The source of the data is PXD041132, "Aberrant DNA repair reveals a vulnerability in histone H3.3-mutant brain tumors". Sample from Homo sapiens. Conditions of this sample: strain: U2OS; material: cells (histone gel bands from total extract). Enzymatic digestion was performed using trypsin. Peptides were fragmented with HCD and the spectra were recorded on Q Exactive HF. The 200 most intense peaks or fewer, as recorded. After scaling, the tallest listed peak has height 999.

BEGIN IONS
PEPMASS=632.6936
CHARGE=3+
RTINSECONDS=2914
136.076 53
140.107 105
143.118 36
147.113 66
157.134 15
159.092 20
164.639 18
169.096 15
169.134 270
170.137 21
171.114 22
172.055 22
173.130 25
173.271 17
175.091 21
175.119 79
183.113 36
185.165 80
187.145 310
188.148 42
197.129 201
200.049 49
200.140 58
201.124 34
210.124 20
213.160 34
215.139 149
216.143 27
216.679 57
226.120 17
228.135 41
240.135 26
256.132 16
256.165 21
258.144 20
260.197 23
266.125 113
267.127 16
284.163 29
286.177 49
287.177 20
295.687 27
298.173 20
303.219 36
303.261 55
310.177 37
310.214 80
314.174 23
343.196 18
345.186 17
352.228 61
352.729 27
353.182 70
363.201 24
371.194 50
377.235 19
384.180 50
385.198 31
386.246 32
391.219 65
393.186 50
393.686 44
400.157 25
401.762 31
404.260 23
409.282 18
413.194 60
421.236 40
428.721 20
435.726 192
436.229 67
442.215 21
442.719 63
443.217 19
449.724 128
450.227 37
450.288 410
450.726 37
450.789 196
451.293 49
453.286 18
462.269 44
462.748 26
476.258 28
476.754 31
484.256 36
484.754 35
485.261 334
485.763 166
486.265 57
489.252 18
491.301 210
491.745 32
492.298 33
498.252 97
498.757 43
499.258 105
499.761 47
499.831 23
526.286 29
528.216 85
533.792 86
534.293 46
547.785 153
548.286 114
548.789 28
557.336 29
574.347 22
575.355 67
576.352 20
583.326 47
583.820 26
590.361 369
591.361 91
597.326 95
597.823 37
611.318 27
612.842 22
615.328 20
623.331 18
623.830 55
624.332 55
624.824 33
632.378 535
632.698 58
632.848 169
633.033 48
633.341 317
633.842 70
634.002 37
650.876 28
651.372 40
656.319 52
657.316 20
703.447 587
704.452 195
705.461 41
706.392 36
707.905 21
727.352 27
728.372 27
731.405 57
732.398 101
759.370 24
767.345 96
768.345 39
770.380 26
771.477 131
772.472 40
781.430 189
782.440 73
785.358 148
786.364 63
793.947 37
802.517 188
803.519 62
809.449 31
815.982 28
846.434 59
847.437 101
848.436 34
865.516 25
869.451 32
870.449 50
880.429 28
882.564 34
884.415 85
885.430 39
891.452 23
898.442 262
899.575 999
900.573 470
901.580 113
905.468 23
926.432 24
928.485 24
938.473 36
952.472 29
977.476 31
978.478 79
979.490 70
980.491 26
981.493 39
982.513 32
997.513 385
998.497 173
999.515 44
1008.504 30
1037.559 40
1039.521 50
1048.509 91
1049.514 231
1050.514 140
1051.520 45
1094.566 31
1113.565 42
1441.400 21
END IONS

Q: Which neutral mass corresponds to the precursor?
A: 1895.059 Da [(m/z − 1.00728) × 3].

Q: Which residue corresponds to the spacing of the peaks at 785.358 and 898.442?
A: The step is 113.084; leucine or isoleucine (L/I) has residue mass 113.084 and matches it.

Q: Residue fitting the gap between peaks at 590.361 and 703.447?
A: A gap of 113.086 fits leucine or isoleucine (L/I), residue mass 113.084.

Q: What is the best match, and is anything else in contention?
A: AGHFDKEIVPVLVSTRK
Probability correct: 99%

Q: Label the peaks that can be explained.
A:
147.113,y1
303.219,y2
404.260,y3
491.301,y4
590.361,y5
295.687,y5(2+)
703.447,y6
352.228,y6(2+)
802.517,y7
401.762,y7(2+)
899.575,y8
450.288,y8(2+)
499.831,y9(2+)
815.982,y14(2+)
266.125,b3
413.194,b4
528.216,b5
656.319,b6
785.358,b7
393.186,b7(2+)
898.442,b8
449.724,b8(2+)
997.513,b9
499.258,b9(2+)
1094.566,b10
547.785,b10(2+)
597.326,b11(2+)
386.246,y3-H2O
767.345,b7-H2O
384.180,b7-H2O(2+)
880.429,b8-H2O
385.198,a4
870.449,a8
632.698,precursor(3+)
169.134,VP-CO internal
185.165,IV-CO internal
197.129,VP internal
213.160,IV internal
240.135,KE-H2O internal
258.144,KE internal
310.214,IVP internal
409.282,IVPV internal
170.137,VP-CO internal isotope
267.127,b3 isotope
352.729,y6(2+) isotope
393.686,b7(2+) isotope
450.227,b8(2+) isotope
450.726,b8(2+) 2nd isotope
450.789,y8(2+) isotope
451.293,y8(2+) 2nd isotope
499.761,b9(2+) isotope
548.286,b10(2+) isotope
548.789,b10(2+) 2nd isotope
591.361,y5 isotope
597.823,b11(2+) isotope
633.033,precursor(3+) isotope
704.452,y6 isotope
705.461,y6 2nd isotope
768.345,b7-H2O isotope
786.364,b7 isotope
803.519,y7 isotope
900.573,y8 isotope
901.580,y8 2nd isotope

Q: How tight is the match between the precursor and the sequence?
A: m/z calculated: 632.6949. Resulting error: -2.1 ppm.

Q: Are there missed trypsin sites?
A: Missed cleavages: 2; C-terminal to K6 and R16.